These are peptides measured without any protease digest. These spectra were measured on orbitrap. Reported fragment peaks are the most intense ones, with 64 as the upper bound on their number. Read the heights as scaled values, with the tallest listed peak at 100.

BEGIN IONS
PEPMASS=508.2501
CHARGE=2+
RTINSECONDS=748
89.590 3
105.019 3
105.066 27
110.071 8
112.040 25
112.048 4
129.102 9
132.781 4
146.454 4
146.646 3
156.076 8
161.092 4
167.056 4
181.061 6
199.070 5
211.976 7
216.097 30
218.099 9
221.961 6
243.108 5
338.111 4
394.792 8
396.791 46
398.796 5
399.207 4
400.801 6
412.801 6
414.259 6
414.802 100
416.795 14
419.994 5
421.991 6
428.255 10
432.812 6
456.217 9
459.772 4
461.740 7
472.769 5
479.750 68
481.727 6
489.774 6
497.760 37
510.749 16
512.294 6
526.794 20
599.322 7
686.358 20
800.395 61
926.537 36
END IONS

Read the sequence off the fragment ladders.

Neutral precursor mass: 1014.486 Da, from m/z 508.2501 at charge 2+.

y series, read from the C-terminus, beginning at water plus a proton (19.018):
y1 156.076: +137.058 = H
y2 243.108: +87.032 = S
y3 399.207: +156.099 = R
y4 512.294: +113.087 = L/I
y5 599.322: +87.028 = S
y6 686.358: +87.036 = S
y7 800.395: +114.037 = N
The whole peptide (MH+) lies 215.10 above the last y ion, matching tentatively N + T, or Q + S, order unknown

That gives [215.10 Da]NSSLRSH; these steps do not settle the rest. I and L are not distinguished.

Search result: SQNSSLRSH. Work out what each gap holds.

SQ weighs 215.091, for the gap of 215.10.
Whole peptide: calculated 1014.484 Da, measured 1014.486.

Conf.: 99%
Fragment ions: 800.395: y(7); 216.097: b(2); 686.358: y(6); 456.217: y(8)-NH3^2+; 156.076: y(1); 110.071: imm(H); 599.322: y(5); 512.294: y(4); 199.070: b(2)-NH3; 243.108: y(2); 399.207: y(3)